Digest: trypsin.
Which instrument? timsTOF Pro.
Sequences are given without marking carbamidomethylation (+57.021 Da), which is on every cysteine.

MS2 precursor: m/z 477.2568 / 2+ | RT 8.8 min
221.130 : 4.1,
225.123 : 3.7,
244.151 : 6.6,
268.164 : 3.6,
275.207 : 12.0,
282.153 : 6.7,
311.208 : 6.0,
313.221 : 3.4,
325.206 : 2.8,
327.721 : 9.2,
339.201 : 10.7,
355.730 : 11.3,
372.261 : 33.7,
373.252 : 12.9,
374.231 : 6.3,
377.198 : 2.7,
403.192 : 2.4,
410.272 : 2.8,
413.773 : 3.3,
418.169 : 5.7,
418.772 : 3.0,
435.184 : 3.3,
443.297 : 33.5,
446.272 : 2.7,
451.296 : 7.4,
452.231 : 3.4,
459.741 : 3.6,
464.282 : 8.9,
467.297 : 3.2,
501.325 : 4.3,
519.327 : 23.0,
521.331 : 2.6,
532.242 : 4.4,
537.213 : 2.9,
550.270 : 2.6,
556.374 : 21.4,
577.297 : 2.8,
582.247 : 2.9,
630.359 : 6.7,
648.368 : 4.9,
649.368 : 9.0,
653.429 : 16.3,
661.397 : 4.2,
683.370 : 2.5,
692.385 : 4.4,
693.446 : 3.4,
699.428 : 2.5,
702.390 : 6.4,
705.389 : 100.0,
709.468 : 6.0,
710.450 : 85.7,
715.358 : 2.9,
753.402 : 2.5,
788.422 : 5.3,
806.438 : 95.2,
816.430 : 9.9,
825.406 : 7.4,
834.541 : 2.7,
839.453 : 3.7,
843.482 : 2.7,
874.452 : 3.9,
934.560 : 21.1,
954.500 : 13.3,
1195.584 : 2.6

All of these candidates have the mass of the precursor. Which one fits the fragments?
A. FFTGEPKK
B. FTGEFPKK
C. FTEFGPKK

B

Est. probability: 0.99
Ions assigned: 705.389 -> y6; 806.438 -> y7; 372.261 -> y3; 519.327 -> y4; 275.207 -> y2; 630.359 -> y5-H2O; 788.422 -> y7-H2O; 648.368 -> y5; 221.130 -> a2; 435.184 -> b4; 582.247 -> b5